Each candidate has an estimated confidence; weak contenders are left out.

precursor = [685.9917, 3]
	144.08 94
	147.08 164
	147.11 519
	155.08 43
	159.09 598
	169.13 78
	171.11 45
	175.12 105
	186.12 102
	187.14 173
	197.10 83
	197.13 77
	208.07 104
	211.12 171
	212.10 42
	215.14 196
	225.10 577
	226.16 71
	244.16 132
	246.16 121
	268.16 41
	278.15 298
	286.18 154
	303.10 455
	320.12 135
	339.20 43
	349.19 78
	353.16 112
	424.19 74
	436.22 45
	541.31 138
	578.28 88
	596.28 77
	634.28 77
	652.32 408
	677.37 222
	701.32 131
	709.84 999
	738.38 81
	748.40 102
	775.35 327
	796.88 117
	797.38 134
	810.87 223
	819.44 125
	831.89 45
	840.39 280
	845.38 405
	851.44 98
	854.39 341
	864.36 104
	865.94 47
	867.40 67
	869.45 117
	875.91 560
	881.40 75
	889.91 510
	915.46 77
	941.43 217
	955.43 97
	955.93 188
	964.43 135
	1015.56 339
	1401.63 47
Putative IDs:
- ARLAEQAERYDDM[+15.9949]AAAMK (good, 85%)
- ARLAEQAERYDDMAAAM[+15.9949]K (speculative, 5%)
The site of the modification is ambiguous.
Molecular formula: C84H138N26O30S2 | Calculated monoisotopic mass: 2054.9514 Da | Mass error: +0.9 ppm | Bond coverage: 7 of 17 | Protein: Tyrosine 3-monooxygenase/tryptophan 5-monooxygenase activation protein gamma (YWHAG, F6ZFH9) | Protein positions: 11-28 | Protein's organism: Equus caballus | Residues whose order the peaks leave open: A1-E5, Q6-E8, R9-D11, M13-A15
Explained peaks under the best match: [(709.84, "b12++"), (147.11, "y1"), (889.91, "b16++"), (652.32, "b11++"), (845.38, "b15-H2O++"), (854.39, "b15++"), (278.15, "y2"), (955.93, "b17++ isotope"), (211.12, "b2-NH3"), (541.31, "b5"), (701.32, "b12-NH3++"), (869.45, "b8"), (851.44, "b8-H2O"), (955.43, "b17++"), (349.19, "y3"), (881.40, "b16-NH3++"), (1401.63, "b12-NH3")]

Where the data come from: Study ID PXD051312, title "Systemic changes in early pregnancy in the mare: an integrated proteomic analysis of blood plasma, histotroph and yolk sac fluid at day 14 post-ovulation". Sample source (organism): Equus caballus. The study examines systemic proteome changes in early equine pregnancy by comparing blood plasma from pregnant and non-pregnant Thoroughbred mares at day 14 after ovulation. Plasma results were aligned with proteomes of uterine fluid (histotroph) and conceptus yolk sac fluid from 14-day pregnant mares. The proteins underwent trypsin digestion. MS/MS fragmentation: HCD.